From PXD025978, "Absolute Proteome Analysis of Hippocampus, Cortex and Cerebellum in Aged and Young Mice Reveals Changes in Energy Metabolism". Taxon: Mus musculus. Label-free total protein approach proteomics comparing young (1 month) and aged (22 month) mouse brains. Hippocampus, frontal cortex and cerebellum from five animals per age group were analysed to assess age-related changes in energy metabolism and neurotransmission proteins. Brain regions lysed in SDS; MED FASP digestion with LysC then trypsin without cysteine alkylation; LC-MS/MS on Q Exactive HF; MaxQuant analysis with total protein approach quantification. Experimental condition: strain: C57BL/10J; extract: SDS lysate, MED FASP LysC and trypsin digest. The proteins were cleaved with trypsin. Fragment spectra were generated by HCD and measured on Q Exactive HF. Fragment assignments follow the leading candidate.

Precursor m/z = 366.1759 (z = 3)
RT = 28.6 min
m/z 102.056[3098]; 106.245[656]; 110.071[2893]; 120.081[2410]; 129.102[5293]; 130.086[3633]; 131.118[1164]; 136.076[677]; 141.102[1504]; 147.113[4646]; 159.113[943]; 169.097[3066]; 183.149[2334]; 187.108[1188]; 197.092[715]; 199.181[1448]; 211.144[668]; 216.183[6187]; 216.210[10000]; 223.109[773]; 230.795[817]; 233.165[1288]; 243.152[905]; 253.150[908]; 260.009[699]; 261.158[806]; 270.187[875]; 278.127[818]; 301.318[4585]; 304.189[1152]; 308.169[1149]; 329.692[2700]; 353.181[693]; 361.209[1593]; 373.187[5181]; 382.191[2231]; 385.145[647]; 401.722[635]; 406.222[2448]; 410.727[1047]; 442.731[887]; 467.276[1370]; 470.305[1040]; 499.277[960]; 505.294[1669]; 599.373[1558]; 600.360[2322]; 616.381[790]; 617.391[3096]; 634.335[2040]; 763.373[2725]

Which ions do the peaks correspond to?
y1 +K: 147.113
y3 +CR: 406.222
y4 +V: 505.294
y4^2+: 253.150
y5 +E: 634.335
y6 +E: 763.373
y6^2+: 382.191
y1-18: 129.102
y1-17: 130.086
y6-18^2+: 373.187
immonium E: 102.056

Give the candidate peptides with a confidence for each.
- M[Oxidation]SVEEVCRK | 0.99

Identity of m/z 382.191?
At m/z 382.191: y6^2+, corresponding to the last 6 residues (EEVCRK), charge 2+.

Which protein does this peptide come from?
Sodium/potassium-transporting ATPase subunit alpha-3 (Atp1a3, Q6PIC6), residues 36 to 44.